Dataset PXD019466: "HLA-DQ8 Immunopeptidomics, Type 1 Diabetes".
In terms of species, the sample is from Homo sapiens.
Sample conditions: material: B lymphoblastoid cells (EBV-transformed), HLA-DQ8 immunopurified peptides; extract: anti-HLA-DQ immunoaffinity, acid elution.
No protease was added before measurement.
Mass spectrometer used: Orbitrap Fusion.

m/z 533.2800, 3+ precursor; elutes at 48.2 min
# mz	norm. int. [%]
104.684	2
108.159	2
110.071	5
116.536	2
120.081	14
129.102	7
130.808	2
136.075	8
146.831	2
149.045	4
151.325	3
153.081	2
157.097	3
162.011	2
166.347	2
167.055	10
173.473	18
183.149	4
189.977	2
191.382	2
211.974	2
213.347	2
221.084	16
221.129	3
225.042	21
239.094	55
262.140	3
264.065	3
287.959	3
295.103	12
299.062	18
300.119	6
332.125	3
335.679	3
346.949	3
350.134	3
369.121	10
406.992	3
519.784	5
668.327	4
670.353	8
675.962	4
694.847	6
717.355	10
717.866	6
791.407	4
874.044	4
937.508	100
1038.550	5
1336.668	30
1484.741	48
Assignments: 110.071 imm(H); 120.081 imm(F); 129.102 y1-H2O; 183.149 a2; 262.140 y2; 300.119 internal-PSD; 332.125 internal-SDF-H2O; 335.679 y6++; 350.134 internal-SDF; 519.784 y10++; 670.353 y6; 717.355 b14-H2O++; 937.508 y9; 1038.550 y10; 1484.741 y14
Match: LPSDFTPAVHASLDK
How sure: good
Modifications: none; Molecular formula: C72H112N18O23; Error: +2.1 ppm; Bonds covered: 5 of 14; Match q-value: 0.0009; From protein: Hemoglobin subunit alpha (HBA, P01966); Protein positions: 114-128; Measured neutral mass: 1596.818 Da